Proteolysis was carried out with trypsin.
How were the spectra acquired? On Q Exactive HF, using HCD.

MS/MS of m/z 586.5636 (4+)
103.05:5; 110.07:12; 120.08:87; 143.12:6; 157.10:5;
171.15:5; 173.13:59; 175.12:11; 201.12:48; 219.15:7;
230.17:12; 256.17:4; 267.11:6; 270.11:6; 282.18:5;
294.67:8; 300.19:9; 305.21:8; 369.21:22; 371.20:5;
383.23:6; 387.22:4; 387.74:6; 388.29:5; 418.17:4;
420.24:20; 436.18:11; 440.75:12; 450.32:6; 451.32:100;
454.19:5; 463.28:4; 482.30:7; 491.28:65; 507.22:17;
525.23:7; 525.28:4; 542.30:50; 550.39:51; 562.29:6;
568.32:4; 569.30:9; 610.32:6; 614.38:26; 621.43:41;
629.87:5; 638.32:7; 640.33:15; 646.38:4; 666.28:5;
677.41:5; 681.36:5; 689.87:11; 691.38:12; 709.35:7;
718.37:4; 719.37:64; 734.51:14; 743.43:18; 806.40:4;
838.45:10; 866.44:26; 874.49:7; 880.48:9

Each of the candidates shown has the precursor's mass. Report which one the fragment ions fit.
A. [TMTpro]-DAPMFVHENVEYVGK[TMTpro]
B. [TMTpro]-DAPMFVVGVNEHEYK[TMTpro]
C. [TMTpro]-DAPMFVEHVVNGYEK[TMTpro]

B, namely [TMTpro]-DAPMFVVGVNEHEYK[TMTpro].

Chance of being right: 99%
Marked peaks: 451.32 (y1), 614.38 (y2), 743.43 (y3), 880.48 (y4), 440.75 (y4(2+)), 562.29 (y6(2+)), 640.33 (y8(2+)), 689.87 (y9(2+)), 420.24 (b1), 491.28 (b2), 719.37 (b4), 866.44 (b5), 681.36 (y9-NH3(2+)), 463.28 (a2), 838.45 (a5), 157.10 (int VG), 256.17 (int VVG), 267.11 (int EH), 110.07 (Imm-H), 120.08 (Imm-F), 305.21 (intact tag)